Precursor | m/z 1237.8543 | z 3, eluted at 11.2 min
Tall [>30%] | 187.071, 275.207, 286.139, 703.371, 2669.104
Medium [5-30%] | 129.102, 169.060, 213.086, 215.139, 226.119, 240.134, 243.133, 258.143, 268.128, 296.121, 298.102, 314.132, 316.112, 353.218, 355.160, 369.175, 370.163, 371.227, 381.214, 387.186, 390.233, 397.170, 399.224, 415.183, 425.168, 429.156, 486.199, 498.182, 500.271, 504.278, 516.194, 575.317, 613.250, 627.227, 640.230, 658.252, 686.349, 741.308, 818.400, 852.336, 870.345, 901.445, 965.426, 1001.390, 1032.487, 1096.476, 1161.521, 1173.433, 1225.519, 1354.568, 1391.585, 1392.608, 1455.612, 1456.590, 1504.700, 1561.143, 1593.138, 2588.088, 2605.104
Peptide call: EGVIEPDTDAPQEM[+15.9949]GDENAEITEEMM[+15.9949]DQANDKK
Confidence: likely
Close rivals: EGVIEPDTDAPQEM[+15.9949]GDENAEITEEM[+15.9949]MDQANDKK (unlikely)
Measured neutral mass: 3710.541 Da
Matched peaks, taking the likeliest candidate:
275.207  y2
390.233  y3
504.278  y4
575.317  y5
703.371  y6
818.400  y7
965.426  y8
1096.476  y9
1225.519  y10
1354.568  y11
1455.612  y12
187.071  b2
286.139  b3
399.224  b4
129.102  y1-H2O
686.349  y6-NH3
1161.521  y10-CH4SO
1504.700  y13-CH4SO
169.060  b2-H2O
268.128  b3-H2O
381.214  b4-H2O
258.143  a3
371.227  a4
213.086  PD internal
215.139  IT internal
226.119  PQ internal
243.133  IE internal
296.121  PDT-H2O internal
314.132  PDT internal
355.160  PQE internal

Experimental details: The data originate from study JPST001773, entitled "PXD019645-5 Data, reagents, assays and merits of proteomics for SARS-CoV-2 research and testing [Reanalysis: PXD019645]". Enzymatic digestion was performed using trypsin. MS instrument: Orbitrap Fusion Lumos.